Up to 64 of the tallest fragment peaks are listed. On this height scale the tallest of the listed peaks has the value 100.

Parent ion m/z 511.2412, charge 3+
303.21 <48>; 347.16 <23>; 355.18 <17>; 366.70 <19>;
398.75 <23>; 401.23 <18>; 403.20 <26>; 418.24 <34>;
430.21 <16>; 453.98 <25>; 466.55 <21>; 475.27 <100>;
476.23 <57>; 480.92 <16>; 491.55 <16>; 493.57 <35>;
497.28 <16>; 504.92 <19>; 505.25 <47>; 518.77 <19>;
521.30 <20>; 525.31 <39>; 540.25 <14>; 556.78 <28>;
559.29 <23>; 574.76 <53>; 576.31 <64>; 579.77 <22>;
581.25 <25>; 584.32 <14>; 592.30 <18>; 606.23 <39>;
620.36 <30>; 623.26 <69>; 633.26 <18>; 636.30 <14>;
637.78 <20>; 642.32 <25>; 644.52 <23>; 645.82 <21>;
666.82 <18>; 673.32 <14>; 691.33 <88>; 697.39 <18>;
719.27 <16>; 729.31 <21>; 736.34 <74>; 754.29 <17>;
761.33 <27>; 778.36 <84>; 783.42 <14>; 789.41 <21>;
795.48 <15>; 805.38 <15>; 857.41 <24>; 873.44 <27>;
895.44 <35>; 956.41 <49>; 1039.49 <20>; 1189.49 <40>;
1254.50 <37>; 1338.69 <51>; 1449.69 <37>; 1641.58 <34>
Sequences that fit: {"ELNHM(+15.99)LSDTGN(+0.98)RK": 0.80, "ELNHM(+15.99)LSDTGNR(+0.98)K": 0.20}
Matched peaks under the best match:
303.21 <48> (y2); 347.16 <23> (unassigned); 355.18 <17> (unassigned); 366.70 <19> (unassigned);
398.75 <23> (unassigned); 401.23 <18> (unassigned); 403.20 <26> (unassigned); 418.24 <34> (y3);
430.21 <16> (unassigned); 453.98 <25> (unassigned); 466.55 <21> (unassigned); 475.27 <100> (y4);
476.23 <57> (b4-H2O); 480.92 <16> (unassigned); 491.55 <16> (unassigned); 493.57 <35> (unassigned);
497.28 <16> (unassigned); 504.92 <19> (unassigned); 505.25 <47> (unassigned); 518.77 <19> (unassigned);
521.30 <20> (unassigned); 525.31 <39> (unassigned); 540.25 <14> (unassigned); 556.78 <28> (unassigned);
559.29 <23> (y5-NH3); 574.76 <53> (unassigned); 576.31 <64> (y5); 579.77 <22> (y10-NH3++);
581.25 <25> (unassigned); 584.32 <14> (unassigned); 592.30 <18> (unassigned); 606.23 <39> (unassigned);
620.36 <30> (unassigned); 623.26 <69> (b5-H2O); 633.26 <18> (unassigned); 636.30 <14> (y11-H2O++);
637.78 <20> (unassigned); 642.32 <25> (unassigned); 644.52 <23> (unassigned); 645.82 <21> (unassigned);
666.82 <18> (unassigned); 673.32 <14> (y6-H2O); 691.33 <88> (y6); 697.39 <18> (unassigned);
719.27 <16> (unassigned); 729.31 <21> (unassigned); 736.34 <74> (b6-H2O); 754.29 <17> (unassigned);
761.33 <27> (y7-NH3); 778.36 <84> (y7); 783.42 <14> (unassigned); 789.41 <21> (unassigned);
795.48 <15> (unassigned); 805.38 <15> (unassigned); 857.41 <24> (unassigned); 873.44 <27> (y8-H2O);
895.44 <35> (unassigned); 956.41 <49> (b8); 1039.49 <20> (unassigned); 1189.49 <40> (unassigned);
1254.50 <37> (unassigned); 1338.69 <51> (unassigned); 1449.69 <37> (unassigned); 1641.58 <34> (unassigned)

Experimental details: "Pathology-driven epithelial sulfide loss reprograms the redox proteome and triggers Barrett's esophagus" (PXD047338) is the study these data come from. The material is from Homo sapiens. Conditions of this sample: material: esophageal biopsy. The peptides result from digestion with trypsin. Instrument used: timsTOF Pro 2.